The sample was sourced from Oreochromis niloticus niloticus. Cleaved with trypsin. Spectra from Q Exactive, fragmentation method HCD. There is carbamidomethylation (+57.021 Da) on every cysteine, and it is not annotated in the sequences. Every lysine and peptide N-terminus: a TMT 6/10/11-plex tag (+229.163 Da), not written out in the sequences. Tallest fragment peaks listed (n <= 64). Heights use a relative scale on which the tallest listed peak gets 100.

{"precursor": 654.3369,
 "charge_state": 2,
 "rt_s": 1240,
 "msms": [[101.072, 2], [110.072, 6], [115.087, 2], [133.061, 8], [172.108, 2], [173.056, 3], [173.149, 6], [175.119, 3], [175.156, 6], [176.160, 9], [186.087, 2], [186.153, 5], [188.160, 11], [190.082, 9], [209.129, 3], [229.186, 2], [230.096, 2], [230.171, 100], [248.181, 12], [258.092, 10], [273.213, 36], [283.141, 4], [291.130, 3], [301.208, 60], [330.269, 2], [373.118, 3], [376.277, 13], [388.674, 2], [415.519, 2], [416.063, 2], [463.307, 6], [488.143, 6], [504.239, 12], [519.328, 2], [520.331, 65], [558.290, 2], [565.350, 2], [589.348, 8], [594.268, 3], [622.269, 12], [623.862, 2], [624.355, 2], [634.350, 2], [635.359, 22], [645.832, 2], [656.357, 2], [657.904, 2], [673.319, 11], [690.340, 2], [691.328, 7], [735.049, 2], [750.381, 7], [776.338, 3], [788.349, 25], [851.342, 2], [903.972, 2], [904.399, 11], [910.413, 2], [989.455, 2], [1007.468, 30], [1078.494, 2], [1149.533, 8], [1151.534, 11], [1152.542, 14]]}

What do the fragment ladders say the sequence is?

The precursor m/z of 654.3369 at charge 2+ translates to a neutral mass of 1306.659 Da.

y series from the C-terminal end, starting value H2O + H+ (19.018):
y1 376.277: +357.259 = K(+229.16)
y2 463.307: +87.030 = S
y3 520.331: +57.024 = G
y4 635.359: +115.028 = perhaps D
y5 750.381: +115.022 = D
y6 910.413: +160.032 = C(+57.02)
y7 1007.468: +97.055 = P
Last y ion to whole peptide (MH+): 300.20 = A with the terminal +229.16

b ions read from the N-terminal end; the starting point is a proton (1.007):
b1 301.208: +300.201 = A with the terminal +229.16
b3 558.290: +257.082 = tentatively C(+57.02) + P, or E + Q, order unknown
b4 673.319: +115.029 = D
b5 788.349: +115.030 = perhaps D
Beyond the last b ion, up to the whole peptide (MH+, less water): 501.31 = a gap that this step does not resolve

Putting the steps together: APCD[gap 115.030]GSK. This is not a full sequence.

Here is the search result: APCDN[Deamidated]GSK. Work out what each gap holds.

N[Deamidated] accounts for the 115.030 gap (calc. 115.027).
Its calculated mass is 1306.659 Da, and the precursor gives 1306.659.

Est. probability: 0.99
Ion assignments:
mz,ion
376.277,y1
463.307,y2
520.331,y3
635.359,y4
750.381,y5
910.413,y6
1007.468,y7
504.239,y7^2+
301.208,b1
558.290,b3
673.319,b4
788.349,b5
989.455,y7-H2O
273.213,a1
645.832,parent-NH3^2+
173.056,internal N[Deamidated]G
230.096,internal PC-CO
258.092,internal PC
373.118,internal PCD
488.143,internal PCDN[Deamidated]
230.171,whole tag